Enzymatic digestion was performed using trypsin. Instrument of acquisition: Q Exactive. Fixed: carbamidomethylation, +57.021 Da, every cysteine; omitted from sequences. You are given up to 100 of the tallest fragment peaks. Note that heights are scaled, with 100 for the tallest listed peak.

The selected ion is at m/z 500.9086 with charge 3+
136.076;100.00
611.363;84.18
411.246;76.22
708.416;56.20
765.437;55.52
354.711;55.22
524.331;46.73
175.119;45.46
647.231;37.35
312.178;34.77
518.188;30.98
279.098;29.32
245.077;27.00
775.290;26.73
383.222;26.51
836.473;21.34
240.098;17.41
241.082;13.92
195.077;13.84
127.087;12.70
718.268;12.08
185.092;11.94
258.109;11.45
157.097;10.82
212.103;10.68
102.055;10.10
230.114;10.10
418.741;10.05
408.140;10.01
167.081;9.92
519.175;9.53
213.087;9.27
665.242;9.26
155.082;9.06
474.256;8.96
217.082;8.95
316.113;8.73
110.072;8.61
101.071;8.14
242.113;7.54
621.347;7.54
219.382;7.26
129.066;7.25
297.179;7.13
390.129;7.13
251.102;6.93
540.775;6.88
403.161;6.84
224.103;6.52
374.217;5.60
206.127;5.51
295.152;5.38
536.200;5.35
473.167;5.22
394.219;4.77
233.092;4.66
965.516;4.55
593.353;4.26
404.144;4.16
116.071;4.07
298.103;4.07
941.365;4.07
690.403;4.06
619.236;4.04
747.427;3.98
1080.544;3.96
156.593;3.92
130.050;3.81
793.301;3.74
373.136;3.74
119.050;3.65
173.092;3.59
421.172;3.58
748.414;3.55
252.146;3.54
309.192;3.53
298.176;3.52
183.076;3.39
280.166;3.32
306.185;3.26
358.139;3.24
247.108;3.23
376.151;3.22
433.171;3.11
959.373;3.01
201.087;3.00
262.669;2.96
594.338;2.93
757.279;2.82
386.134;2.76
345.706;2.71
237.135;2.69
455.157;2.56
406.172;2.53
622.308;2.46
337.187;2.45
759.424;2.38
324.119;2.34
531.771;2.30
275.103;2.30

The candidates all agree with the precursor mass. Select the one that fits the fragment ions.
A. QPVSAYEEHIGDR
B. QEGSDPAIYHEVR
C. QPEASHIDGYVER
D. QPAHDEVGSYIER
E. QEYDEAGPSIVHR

E.

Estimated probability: 99%
Peak labels: 136.08 [imm. Y], 611.36 [y5+], 411.25 [y3+], 708.42 [y6+], 765.44 [y7+], 354.71 [y6++], 524.33 [y4+], 175.12 [y1+], 647.23 [b5-H2O+], 312.18 [y2+], 518.19 [b4-H2O+], 279.10 [int(YD)], 245.08 [int(DE)], 775.29 [b7-H2O+], 383.22 [y7++], 836.47 [y8+], 240.10 [b2-H2O+], 241.08 [b2-NH3+], 127.09 [int(GP-CO)], 718.27 [b6-H2O+], 185.09 [int(PS)], 258.11 [b2+], 157.10 [int(PS-CO)], 102.06 [imm. E], 230.11 [a2+], 418.74 [y8++], 408.14 [int(EYD)], 167.08 [int(PS-H2O)], 519.18 [b4-NH3+], 665.24 [b5+], 155.08 [int(GP)], 474.26 [y9-H2O++], 217.08 [int(DE-CO)], 316.11 [int(DEA)], 110.07 [imm. H], 101.07 [a1+], 242.11 [int(GPS)], 129.07 [int(AG)], 297.18 [y5-H2O++], 390.13 [int(EYD-H2O)], 251.10 [int(YD-CO)], 540.78 [y10++], 403.16 [b3-H2O+], 224.10 [int(GPS-H2O)], 374.22 [y7-H2O++], 206.13 [y3++], 295.15 [y2-NH3+], 536.20 [b4+], 394.22 [y3-NH3+], 965.52 [y9+], 593.35 [y5-H2O+], 404.14 [b3-NH3+], 298.10 [int(DEA-H2O)], 690.40 [y6-H2O+], 747.43 [y7-H2O+], 1080.54 [y10+], 156.59 [y2++], 793.30 [b7+], 373.14 [int(DEAG)], 173.09 [int(EA-CO)], 421.17 [b3+], 748.41 [y7-NH3+], 298.18 [int(PSI)], 183.08 [int(EA-H2O)], 280.17 [int(PSI-H2O)], 306.19 [y5++], 959.37 [b9-H2O+], 201.09 [int(EA)], 262.67 [y4++], 594.34 [y5-NH3+], 345.71 [y6-H2O++], 237.14 [int(VH)], 622.31 [y11++], 531.77 [y10-H2O++]